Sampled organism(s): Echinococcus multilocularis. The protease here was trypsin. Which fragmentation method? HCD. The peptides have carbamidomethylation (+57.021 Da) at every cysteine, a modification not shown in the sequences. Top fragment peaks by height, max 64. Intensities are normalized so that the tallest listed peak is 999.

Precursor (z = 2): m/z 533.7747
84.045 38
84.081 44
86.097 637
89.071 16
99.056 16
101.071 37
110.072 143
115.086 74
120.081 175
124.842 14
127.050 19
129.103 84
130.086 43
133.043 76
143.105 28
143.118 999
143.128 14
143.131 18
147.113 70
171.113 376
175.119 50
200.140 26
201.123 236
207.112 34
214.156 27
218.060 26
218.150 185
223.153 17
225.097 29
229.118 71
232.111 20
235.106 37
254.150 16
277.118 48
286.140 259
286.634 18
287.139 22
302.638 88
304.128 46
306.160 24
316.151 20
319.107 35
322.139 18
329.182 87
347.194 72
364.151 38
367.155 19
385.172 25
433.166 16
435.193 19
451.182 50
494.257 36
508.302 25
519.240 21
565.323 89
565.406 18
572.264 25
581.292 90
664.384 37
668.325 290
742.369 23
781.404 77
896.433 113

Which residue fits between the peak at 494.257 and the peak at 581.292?
The interval measures 87.035 and matches serine (S), residue mass 87.032.

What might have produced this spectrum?
#1 GLDLSSFEAK - almost certain

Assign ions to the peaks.
147.113,y1 +K
218.150,y2 +A
347.194,y3 +E
494.257,y4 +F
581.292,y5 +S
668.325,y6 +S
781.404,y7 +L
896.433,y8 +D
171.113,b2 +GL
286.140,b3 +D
129.103,y1-H2O
130.086,y1-NH3
200.140,y2-H2O
201.123,y2-NH3
329.182,y3-H2O
143.118,a2
207.112,int. SF-CO
229.118,int. LD
235.106,int. SF
277.118,int. FE
304.128,int. SSF-H2O
316.151,int. DLS
322.139,int. SSF
364.151,int. SFE
451.182,int. SSFE
84.045,immonium E-H2O
84.081,immonium K-NH3
86.097,immonium L/I
120.081,immonium F

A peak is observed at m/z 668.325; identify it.
You are looking at y6 at m/z 668.325, which corresponds to the last 6 residues (SSFEAK), charge 1+.

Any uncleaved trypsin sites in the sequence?
No missed cleavages.